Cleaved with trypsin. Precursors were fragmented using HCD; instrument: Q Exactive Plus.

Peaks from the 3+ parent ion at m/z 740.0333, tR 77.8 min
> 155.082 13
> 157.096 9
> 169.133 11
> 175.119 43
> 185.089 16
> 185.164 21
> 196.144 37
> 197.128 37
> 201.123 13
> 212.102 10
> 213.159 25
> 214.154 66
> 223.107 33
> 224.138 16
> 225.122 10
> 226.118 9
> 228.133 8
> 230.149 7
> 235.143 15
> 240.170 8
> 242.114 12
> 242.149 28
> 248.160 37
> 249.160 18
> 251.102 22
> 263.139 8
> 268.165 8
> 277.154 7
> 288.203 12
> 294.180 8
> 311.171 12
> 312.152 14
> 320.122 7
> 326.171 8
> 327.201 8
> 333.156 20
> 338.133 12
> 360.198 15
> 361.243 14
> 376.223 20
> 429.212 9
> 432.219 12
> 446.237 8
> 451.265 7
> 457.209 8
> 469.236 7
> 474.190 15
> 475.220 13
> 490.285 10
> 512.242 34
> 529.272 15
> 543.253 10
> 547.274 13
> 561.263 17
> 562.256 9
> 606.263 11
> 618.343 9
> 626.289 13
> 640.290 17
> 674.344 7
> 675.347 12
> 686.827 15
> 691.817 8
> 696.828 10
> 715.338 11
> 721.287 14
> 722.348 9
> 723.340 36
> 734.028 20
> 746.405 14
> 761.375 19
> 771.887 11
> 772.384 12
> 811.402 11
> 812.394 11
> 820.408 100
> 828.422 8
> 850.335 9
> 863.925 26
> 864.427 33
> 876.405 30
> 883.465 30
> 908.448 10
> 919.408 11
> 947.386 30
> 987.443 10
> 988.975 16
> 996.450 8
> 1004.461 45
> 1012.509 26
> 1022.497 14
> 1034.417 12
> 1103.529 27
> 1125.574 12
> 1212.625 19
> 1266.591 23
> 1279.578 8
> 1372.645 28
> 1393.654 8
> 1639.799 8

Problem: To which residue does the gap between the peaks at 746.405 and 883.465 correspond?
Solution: The match is histidine (H): gap 137.060, residue mass 137.059.

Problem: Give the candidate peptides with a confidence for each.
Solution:
1. QISYSPGIC(+57.02)SIEHQQEITK, 0.99

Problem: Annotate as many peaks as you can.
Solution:
214.154: a2
224.138: b2-H2O
225.122: b2-NH3
230.149: y2-H2O
242.114: internal SPG
242.149: b2
248.160: y2
268.165: internal PGI
311.171: b3-H2O
312.152: b3-NH3
320.122: internal SYS-H2O
338.133: internal SYS
361.243: y3
475.220: b4-NH3
490.285: y4
561.263: b5-H2O
562.256: b5-NH3
618.343: y5
686.827: y11²⁺
715.338: b7-H2O
734.028: parent-H2O³⁺
746.405: y6
771.887: y13²⁺
772.384: y13²⁺+i
811.402: y14-H2O²⁺
820.408: y14²⁺
828.422: b8-H2O
863.925: y15²⁺
864.427: y15²⁺+i
883.465: y7
988.975: y17²⁺
1012.509: y8
1125.574: y9
1212.625: y10
1372.645: y11
1639.799: y14

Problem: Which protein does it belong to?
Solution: Serine/threonine-protein kinase MRCK alpha (Cdc42bpa, Q3UU96), residues 670 to 688.